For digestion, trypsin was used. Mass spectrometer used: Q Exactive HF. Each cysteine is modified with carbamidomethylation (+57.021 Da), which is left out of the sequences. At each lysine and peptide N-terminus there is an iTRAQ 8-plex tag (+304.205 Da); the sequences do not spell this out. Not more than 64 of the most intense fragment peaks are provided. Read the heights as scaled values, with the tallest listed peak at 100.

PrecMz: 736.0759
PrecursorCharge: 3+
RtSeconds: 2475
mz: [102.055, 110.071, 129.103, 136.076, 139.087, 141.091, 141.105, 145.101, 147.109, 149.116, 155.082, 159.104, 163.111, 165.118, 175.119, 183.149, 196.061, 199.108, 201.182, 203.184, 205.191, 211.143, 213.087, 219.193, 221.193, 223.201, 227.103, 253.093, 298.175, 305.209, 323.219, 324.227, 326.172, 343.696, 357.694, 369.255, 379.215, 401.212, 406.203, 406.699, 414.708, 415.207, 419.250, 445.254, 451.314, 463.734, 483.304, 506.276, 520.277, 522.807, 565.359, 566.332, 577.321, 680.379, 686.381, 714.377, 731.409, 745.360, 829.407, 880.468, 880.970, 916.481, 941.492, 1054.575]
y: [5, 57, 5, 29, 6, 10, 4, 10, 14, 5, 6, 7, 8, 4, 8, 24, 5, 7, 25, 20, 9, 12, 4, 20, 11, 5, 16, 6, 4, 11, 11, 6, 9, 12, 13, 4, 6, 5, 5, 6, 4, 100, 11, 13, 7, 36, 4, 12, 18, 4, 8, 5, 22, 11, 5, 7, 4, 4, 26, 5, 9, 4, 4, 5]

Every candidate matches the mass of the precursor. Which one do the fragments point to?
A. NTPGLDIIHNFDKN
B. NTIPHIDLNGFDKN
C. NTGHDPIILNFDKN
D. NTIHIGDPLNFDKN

C: NTGHDPIILNFDKN. Per candidate, the matched b and y ions number 4 for A, 3 for B, 12 for C and 5 for D.

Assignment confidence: high
Fragment matches: y2 at 565.36 | y3 at 680.38 | y5 at 941.49 | y6 at 1054.58 | b1 at 419.25 | b3 at 577.32 | b4 at 714.38 | b4(2+) at 357.69 | b5 at 829.41 | b5(2+) at 415.21 | b6(2+) at 463.73 | b7(2+) at 520.28 | b5-18(2+) at 406.20 | b5-17(2+) at 406.70 | a4 at 686.38 | internal-PI-28 at 183.15 | internal-PI at 211.14 | internal-DP at 213.09 | internal-HD at 253.09 | internal-PII at 324.23 | imm H at 110.07 | whole tag at 305.21